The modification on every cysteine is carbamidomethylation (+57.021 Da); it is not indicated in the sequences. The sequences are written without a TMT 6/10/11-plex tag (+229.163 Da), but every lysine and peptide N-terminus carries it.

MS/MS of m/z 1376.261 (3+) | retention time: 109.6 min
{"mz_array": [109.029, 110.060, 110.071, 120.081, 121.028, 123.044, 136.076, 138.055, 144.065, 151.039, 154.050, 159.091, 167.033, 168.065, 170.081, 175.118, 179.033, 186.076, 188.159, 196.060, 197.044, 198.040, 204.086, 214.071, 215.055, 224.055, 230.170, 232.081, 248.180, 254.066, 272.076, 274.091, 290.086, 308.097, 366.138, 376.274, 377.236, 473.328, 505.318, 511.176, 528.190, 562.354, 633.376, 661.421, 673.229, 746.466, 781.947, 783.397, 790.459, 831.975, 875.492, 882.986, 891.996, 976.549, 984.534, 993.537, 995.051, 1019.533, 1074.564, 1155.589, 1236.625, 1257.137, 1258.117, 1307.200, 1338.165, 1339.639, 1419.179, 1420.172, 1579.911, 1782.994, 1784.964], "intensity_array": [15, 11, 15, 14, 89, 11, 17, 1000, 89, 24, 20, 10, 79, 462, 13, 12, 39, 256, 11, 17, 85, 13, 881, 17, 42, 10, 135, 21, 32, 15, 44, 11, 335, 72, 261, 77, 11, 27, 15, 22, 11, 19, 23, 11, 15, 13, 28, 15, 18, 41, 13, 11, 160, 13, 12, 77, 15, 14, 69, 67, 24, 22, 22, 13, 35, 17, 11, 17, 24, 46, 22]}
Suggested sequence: FNLTEIQEK with an N-glycan of about 2545 Da, composition not settled, taking the precursor as the M+2 isotope peak (prob. 0.90)
Fragment matches: HexNAc fragment oxonium 138.055, HexNAc oxonium 204.086, HexNAc-2H2O oxonium 168.065, NeuGc-H2O oxonium 290.086, HexHexNAc oxonium 366.138, HexNAc-H2O oxonium 186.076, Y1 2+ 891.996, tag ion 230.170, HexNAc fragment oxonium 144.065, y1 376.274, Y2 2+ 993.537, NeuGc oxonium 308.097, Y3 2+ 1074.564, Y4 2+ 1155.589, Y1 1782.994, Y5 2+ 1236.625, Y0 1579.911, y3 633.376, Y0 2+ 790.459, y2 505.318, immonium F 120.081, y4 746.466, y5 875.492, y6 976.549, Hex2HexNAc oxonium 528.190, b1 377.236

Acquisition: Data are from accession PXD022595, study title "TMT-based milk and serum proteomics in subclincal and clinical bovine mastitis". Derived from Bos taurus. Sample conditions: material: serum. Proteolytic enzyme: trypsin. Instrument: Q Exactive.